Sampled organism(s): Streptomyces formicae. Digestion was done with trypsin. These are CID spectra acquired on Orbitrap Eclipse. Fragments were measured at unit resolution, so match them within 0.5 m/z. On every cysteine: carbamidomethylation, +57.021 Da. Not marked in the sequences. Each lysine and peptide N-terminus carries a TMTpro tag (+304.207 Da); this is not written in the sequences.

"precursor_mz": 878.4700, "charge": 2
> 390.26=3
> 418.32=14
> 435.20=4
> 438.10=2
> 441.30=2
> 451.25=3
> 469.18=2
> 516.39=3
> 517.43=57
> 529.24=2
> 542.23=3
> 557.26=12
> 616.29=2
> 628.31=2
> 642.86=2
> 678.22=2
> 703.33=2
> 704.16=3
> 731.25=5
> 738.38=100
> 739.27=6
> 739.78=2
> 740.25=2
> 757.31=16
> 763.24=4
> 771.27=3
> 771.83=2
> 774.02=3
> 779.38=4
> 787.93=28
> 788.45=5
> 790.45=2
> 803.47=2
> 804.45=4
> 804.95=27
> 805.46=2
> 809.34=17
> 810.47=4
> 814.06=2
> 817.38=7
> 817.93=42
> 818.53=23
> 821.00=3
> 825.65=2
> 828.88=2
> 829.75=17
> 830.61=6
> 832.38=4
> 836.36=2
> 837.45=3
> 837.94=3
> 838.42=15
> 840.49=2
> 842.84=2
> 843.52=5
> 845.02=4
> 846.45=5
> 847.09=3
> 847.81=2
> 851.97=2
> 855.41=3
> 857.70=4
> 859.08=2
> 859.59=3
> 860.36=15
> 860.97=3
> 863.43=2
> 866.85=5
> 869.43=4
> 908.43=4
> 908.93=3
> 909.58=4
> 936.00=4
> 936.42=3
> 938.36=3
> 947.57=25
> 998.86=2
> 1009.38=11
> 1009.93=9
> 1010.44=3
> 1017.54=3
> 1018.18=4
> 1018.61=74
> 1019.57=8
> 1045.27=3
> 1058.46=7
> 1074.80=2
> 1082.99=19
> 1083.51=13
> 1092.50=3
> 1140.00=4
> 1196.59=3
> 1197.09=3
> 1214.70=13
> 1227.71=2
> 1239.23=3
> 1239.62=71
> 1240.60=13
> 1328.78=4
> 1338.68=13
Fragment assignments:
y4	542.23
y6 +PV	738.38
y7 +A	809.34
y8 +E	938.36
y11 +PGF	1239.62
y12 +V	1338.68
b1 +L	418.32
b2 +V	517.43
b5 +PGF	818.53
b6 +E	947.57
b7 +A	1018.61
b9 +PV	1214.70
b10 +N	1328.78
a1	390.26
a5	790.45
y6 M+1	739.27
y7 M+1	810.47
b7 M+1	1019.57
y11 M+1	1240.60
Plausible peptides:
1) LVPGFEAPVNM[+15.9949]VY [confident, 99%]
Modifications: oxidation on M11; Error: +0.9 ppm; Intensity explained: 51%; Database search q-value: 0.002; Protein match: Glutamine synthetase (KY5_2186, A0A291Q6Z0); Protein positions: 322-334; Species: Streptomyces formicae; Measured neutral mass: 1754.925 Da; Cleavage: one end was not made by the enzyme